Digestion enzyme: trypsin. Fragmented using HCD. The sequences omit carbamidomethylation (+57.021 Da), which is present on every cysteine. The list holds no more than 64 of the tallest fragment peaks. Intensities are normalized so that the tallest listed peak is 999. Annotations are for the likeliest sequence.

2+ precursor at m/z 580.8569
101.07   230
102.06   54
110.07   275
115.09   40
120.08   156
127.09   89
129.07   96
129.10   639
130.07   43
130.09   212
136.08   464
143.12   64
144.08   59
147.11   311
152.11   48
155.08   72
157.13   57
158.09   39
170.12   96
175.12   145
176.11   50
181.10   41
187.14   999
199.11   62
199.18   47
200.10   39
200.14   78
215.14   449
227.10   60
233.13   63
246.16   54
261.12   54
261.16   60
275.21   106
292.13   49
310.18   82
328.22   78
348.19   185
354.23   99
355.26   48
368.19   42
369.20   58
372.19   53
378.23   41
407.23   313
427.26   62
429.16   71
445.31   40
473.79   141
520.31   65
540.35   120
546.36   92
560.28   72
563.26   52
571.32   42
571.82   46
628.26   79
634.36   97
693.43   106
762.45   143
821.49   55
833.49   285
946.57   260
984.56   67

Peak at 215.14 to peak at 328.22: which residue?
A gap of 113.08 fits leucine or isoleucine (L/I), residue mass 113.08.

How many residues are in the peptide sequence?
Number of residues: 10.

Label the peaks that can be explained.
  147.11 y1+ +K
  310.18 y2+ +Y
  407.23 y3+ +P
  520.31 y4+ +L
  634.36 y5+ +N
  762.45 y6+ +K
  833.49 y7+ +A
  946.57 y8+ +L
  473.79 y8++
  215.14 b2+ +TL
  328.22 b3+ +L
  129.10 y1-H2O+
  130.09 y1-NH3+
  187.14 a2+
  200.14 internal AK
  233.13 internal PY-CO
  261.12 internal PY
  427.26 internal LAKN
  136.08 Imm-Y

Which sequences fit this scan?
TLLAKNLPYK
Confidence: very strong, 99%